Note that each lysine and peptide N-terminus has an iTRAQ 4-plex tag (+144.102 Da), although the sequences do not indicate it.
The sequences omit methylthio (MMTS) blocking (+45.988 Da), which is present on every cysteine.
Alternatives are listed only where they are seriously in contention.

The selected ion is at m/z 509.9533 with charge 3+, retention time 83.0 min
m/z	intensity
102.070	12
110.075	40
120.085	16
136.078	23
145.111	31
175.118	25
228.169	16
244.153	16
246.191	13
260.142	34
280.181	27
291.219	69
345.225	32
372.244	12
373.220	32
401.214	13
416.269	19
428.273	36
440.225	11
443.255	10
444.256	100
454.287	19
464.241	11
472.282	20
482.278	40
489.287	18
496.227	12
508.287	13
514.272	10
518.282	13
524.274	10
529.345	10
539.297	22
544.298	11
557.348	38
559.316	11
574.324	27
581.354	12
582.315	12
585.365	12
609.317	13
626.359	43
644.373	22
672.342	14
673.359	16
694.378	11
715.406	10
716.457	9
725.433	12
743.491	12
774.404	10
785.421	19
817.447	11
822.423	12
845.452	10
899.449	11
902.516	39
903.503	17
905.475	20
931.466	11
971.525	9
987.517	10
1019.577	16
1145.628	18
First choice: DLAISVLDEHK
Estimated probability: 0.99
PTMs: only the fixed ones; Calculated monoisotopic mass: 1526.8548 Da; Error: -10.9 ppm; Bonds covered: 8 of 10; Source protein: Ribosomal silencing factor RsfS (rsfS, A0A2W1K2G7); Location: 9-19; Stretches of unproven order: D1-L2, D8-E9
Fragment ions: 444.256 b3; 291.219 y1; 626.359 b5-H2O; 428.273 y2; 373.220 b2; 345.225 a2; 145.111 tag ion; 644.373 b5; 785.421 y5; 672.342 y4; 725.433 b6-H2O; 971.525 y7

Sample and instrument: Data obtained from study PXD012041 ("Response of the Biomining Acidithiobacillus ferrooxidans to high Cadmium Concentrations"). Sample: Acidithiobacillus ferrooxidans ATCC 53993. The sample: strain: ATCC 53993; material: cells; itraq mix: control (114), adapted to 100 mM CdSO4 (115), 60 min shock in 75 mM CdSO4 (116). The proteins underwent trypsin digestion. Instrument of acquisition: TripleTOF 5600.